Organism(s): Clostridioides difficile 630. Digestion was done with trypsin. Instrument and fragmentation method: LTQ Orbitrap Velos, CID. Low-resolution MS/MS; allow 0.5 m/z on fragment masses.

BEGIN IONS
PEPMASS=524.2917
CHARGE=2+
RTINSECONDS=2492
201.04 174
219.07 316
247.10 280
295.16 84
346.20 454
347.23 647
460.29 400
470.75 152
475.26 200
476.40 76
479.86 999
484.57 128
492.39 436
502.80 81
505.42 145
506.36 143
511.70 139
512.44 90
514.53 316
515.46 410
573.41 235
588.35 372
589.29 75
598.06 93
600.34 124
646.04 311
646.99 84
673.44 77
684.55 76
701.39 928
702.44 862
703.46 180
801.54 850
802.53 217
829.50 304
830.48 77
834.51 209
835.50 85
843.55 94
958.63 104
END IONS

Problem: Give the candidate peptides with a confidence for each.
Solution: M(ox)VVEIIKEA (confidence 99%)

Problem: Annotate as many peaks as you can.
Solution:
| m/z | ion |
|---|---|
| 479.86 | b8++ |
| 701.39 | b6 |
| 702.44 | y6 |
| 801.54 | y7 |
| 347.23 | y3 |
| 346.20 | b3 |
| 515.46 | p-H2O++ |
| 460.29 | y4 |
| 588.35 | b5 |
| 219.07 | y2 or a2 |
| 829.50 | b7 |
| 247.10 | b2 |
| 573.41 | y5 |
| 802.53 | y7 isotope |
| 475.26 | b4 |
| 703.46 | y6 isotope |
| 201.04 | y2-H2O |
| 958.63 | b8 |
| 830.48 | b7 isotope |
| 673.44 | a6 |
| 684.55 | y6-H2O |
| 476.40 | b4 isotope |
| 589.29 | b5 isotope |

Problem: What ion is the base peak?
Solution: m/z 479.86 is due to b8++, that is, the first 8 residues (MVVEIIKE), charge 2+.

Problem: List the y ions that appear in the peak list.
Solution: y3, y4, y5, y6 and y7.